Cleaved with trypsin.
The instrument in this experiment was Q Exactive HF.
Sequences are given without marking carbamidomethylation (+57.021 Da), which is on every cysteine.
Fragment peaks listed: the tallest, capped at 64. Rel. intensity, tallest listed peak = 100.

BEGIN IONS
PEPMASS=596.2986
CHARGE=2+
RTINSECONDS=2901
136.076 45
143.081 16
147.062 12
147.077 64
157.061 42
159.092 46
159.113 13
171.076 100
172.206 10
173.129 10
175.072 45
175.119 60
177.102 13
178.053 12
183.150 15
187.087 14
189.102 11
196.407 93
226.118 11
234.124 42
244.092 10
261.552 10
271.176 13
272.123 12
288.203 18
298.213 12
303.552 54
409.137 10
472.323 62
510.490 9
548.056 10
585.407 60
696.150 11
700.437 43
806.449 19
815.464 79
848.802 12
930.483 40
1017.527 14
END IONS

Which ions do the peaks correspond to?
ion	m/z
y1+ +R	175.119
y2+ +L	288.203
y4+ +AL	472.323
y5+ +I	585.407
y6+ +D	700.437
y7+ +N(deam)	815.464
y8+ +D	930.483
y9+ +S	1017.527
b2+ +SS	175.072
y2-NH3+	271.176
b2-H2O+	157.061
b3-H2O+	244.092
a2+	147.077
int. IAL	298.213

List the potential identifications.
SSSDN(deam)DIALLR - confident, 99%

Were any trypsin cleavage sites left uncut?
Zero.

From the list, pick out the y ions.
y1, y2, y4, y5, y6, y7, y8 and y9.

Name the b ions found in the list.
b2.

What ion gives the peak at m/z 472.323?
The annotation at m/z 472.323 is y4+, which stands for the last 4 residues (ALLR), charge 1+.